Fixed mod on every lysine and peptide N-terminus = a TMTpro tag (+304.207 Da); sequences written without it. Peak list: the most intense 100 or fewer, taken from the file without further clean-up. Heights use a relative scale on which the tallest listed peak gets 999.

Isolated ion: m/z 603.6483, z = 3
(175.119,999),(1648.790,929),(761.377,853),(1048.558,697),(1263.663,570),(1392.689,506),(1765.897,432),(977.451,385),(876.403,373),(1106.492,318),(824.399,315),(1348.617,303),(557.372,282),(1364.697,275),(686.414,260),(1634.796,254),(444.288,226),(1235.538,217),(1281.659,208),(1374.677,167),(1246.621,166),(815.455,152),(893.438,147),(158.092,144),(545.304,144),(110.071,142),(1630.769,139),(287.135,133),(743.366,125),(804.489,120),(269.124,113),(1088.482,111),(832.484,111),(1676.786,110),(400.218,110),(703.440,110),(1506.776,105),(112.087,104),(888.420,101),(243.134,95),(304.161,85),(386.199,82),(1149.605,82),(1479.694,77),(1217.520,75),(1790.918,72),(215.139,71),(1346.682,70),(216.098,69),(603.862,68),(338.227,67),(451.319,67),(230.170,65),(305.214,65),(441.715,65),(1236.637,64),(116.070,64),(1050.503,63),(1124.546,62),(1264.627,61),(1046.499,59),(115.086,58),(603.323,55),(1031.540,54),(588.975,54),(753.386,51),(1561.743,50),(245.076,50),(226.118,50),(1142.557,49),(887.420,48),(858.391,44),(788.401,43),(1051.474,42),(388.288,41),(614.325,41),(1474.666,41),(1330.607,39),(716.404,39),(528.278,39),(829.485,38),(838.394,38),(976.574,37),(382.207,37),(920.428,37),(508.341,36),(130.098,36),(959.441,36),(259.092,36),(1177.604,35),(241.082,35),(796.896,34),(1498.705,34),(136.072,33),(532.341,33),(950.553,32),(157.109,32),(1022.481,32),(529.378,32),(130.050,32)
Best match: RLEETDESQLER (confidence 99%)
Modified residues: only the fixed ones; Chemical formula: C68[13C]7H126N20[15N]2O29; Backbone bonds with an ion: 11 of 11; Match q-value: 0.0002; From protein: Titin (Ttn, A2ASS6); Species: Mus musculus; Neutral mass: 1807.923 Da; Order not fixed by the main ion series: none
Assignments:
m/z 175.119: y1
m/z 761.377: y6
m/z 1048.558: b6
m/z 1392.689: b9
m/z 977.451: y8
m/z 876.403: y7
m/z 1106.492: y9
m/z 1348.617: y11
m/z 557.372: b2-NH3
m/z 1364.697: a9
m/z 686.414: b3-NH3
m/z 1235.538: y10
m/z 1374.677: b9-H2O
m/z 1246.621: b8-H2O
m/z 815.455: b4-NH3
m/z 158.092: y1-NH3
m/z 545.304: y4
m/z 287.135: y2-NH3
m/z 743.366: y6-H2O
m/z 804.489: a4
m/z 1088.482: y9-H2O
m/z 832.484: b4
m/z 400.218: y3-NH3
m/z 703.440: b3
m/z 112.087: imm R-NH3
m/z 243.134: LE internal
m/z 304.161: y2
m/z 1149.605: a7
m/z 1217.520: y10-H2O
m/z 215.139: LE-CO internal
m/z 216.098: SQ internal
m/z 305.214: intact tag
m/z 1236.637: a8
m/z 1264.627: b8
m/z 1031.540: b6-NH3
m/z 753.386: b10++
m/z 245.076: DE internal
m/z 858.391: y7-H2O
m/z 614.325: y5-H2O
m/z 1330.607: y11-H2O
m/z 528.278: y4-NH3
m/z 959.441: y8-H2O
m/z 259.092: EE internal
m/z 1177.604: b7
m/z 241.082: EE-H2O internal
m/z 157.109: y1-H2O

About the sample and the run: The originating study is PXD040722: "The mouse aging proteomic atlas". Taxonomy: Mus musculus. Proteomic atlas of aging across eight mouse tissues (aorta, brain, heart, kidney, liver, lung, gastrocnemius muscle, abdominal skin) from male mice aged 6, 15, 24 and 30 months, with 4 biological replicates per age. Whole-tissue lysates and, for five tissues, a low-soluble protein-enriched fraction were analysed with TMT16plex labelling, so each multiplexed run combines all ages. Experimental condition: strain: C57BL/6J; genotype: wild type; mixed in run: ages 6, 15, 24 and 30 months. For digestion, trypsin was used. Acquisition instrument: Orbitrap Fusion Lumos.